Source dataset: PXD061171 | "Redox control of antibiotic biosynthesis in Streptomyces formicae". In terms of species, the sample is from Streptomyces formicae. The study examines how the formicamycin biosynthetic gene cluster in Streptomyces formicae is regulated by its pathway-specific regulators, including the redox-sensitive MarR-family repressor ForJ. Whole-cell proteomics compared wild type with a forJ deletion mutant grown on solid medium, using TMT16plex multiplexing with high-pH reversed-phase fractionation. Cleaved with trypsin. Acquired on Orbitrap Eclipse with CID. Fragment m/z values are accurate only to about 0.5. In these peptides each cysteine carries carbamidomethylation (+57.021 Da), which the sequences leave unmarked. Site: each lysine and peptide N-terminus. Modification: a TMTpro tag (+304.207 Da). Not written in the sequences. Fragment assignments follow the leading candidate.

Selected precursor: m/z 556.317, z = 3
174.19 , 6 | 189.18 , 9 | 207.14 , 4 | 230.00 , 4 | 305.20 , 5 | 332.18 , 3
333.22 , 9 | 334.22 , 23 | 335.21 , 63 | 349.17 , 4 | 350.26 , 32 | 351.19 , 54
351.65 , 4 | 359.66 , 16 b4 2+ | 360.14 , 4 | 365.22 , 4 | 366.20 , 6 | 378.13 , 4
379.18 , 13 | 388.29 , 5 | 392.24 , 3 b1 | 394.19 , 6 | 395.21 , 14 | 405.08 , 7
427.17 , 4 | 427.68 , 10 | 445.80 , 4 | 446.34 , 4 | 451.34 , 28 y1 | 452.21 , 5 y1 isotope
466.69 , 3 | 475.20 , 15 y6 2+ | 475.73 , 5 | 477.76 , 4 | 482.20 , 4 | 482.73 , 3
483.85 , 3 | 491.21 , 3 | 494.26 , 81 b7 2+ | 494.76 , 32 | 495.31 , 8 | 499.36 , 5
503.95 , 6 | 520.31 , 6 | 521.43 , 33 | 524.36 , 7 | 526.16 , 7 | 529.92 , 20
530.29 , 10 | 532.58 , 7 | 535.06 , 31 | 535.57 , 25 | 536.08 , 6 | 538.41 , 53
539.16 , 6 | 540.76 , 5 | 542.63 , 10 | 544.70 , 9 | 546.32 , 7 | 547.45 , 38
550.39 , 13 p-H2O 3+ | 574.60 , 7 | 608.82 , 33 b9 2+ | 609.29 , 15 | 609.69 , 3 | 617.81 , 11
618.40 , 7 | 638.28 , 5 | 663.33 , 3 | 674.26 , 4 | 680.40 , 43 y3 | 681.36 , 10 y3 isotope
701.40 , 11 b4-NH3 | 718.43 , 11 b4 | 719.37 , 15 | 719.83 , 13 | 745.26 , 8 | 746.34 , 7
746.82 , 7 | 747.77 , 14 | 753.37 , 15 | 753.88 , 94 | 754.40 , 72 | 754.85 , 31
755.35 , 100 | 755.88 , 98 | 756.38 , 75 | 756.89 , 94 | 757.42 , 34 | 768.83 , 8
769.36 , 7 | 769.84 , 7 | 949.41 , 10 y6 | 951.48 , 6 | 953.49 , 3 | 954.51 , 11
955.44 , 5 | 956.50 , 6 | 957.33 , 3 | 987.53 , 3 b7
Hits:
1) SGLRPGDNDK [0.95]
Formula: C58[13C]14H121N17[15N]4O23; Intensity explained: 16%; Backbone bonds with an ion: 4 of 9; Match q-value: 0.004; Species: Streptomyces formicae; Neutral mass: 1665.929 Da